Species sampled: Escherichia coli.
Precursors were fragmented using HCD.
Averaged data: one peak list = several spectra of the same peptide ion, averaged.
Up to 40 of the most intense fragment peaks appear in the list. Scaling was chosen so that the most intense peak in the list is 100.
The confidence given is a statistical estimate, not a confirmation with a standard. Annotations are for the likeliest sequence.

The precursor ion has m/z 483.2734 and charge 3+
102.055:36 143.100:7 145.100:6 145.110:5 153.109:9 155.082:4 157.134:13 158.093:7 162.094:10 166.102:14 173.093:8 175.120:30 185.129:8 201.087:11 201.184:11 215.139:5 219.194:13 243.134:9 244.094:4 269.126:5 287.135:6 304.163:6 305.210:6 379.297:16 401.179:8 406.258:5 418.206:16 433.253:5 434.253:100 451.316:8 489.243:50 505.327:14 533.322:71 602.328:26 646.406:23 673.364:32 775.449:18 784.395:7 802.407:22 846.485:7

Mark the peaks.
175.120 y1, 304.163 y2, 418.206 y3, 489.243 y4, 602.328 y5, 673.364 y6, 802.407 y7, 434.253 b1, 533.322 b2, 646.406 b3, 775.449 b4, 846.485 b5, 158.093 y1-NH3, 287.135 y2-NH3, 401.179 y3-NH3, 784.395 y7-H2O, 406.258 a1, 505.327 a2, 157.134 int. AL-CO, 173.093 int. EA-CO, 185.129 int. AL, 201.087 int. EA, 215.139 int. LE-CO, 243.134 int. LE, 244.094 int. NE, 102.055 imm(E), 305.210 intact tag

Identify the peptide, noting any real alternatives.
[iTRAQ8plex]-EVLEALANER (99%)